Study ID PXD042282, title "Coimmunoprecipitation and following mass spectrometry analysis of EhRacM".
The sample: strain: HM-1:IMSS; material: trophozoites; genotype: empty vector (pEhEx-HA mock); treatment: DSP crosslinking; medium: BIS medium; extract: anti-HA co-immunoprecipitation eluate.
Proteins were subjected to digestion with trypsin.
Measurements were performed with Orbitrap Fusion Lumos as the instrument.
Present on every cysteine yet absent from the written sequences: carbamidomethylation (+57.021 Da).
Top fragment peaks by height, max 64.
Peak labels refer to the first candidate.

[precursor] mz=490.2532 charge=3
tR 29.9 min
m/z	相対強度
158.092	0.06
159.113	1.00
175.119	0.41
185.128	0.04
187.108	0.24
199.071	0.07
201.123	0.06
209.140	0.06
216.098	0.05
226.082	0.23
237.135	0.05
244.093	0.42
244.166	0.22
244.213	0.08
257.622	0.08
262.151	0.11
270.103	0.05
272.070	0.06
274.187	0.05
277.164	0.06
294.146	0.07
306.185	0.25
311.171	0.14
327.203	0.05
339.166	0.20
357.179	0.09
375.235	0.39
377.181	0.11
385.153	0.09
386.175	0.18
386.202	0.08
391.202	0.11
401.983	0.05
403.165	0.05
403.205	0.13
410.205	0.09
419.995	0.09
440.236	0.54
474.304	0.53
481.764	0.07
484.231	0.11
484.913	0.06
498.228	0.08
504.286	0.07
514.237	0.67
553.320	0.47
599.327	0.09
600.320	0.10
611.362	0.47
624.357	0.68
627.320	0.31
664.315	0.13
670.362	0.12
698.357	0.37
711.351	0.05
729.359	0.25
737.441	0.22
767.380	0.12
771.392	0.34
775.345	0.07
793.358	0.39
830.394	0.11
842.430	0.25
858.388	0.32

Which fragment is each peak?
{"175.119": "y1 +R", "274.187": "y2 +V", "375.235": "y3 +T", "474.304": "y4 +V", "611.362": "y5 +H", "306.185": "y5 2+", "771.392": "y6 +C", "386.202": "y6 2+", "842.430": "y7 +A", "386.175": "b3 +RND", "514.237": "b4 +Q", "257.622": "b4 2+", "627.320": "b5 +I", "698.357": "b6 +A", "858.388": "b7 +C", "498.228": "b8 2+ +H", "158.092": "y1-NH3", "599.327": "a5", "670.362": "a6", "830.394": "a7", "357.179": "DQI internal"}

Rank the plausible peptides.
  RNDQIACHVTVR: 0.99
Likely co-fragmented peptide: SVECIM[+15.9949]PK [z=2] - b2 187.108, y2 244.166, y3 391.202, y4 504.286, y5 664.315, y6 793.358